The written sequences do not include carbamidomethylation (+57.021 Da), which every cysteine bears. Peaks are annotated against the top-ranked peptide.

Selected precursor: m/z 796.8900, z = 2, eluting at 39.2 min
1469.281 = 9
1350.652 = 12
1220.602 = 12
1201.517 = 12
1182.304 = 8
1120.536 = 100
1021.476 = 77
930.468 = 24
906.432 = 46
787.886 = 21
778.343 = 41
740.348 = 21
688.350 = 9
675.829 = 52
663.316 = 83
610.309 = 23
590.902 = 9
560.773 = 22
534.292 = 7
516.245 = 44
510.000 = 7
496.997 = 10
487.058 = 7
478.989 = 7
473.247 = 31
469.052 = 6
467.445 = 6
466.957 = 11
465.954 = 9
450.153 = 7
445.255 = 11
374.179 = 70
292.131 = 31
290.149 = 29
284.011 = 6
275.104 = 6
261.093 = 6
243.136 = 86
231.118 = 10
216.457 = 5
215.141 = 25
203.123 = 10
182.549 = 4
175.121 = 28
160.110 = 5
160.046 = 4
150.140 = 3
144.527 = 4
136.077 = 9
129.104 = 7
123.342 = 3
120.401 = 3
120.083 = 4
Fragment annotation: {"immonium F": 120.083, "y1": 175.121, "internal MV-28": 203.123, "internal MV": 231.118, "y2": 290.149, "y4": 516.245, "y9^2": 560.773, "y10^2": 610.309, "y5": 663.316, "y11^2": 675.829, "y6": 778.343, "prec-18^2": 787.886, "y7": 906.432, "y8": 1021.476, "y9": 1120.536, "y11": 1350.652}
Top hit: [Carbamyl]-KAMVVDKDFPEDR [fairly confident, 85%]
Chemical formula: C68H109N19O23S; Monoisotopic mass: 1591.7664 Da; Precursor error: -0.6 ppm; Cleavages seen: 10 of 12; Measured neutral mass: 1591.765 Da

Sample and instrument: The origin of the sample is Homo sapiens. The technique used to fragment the peptides was HCD.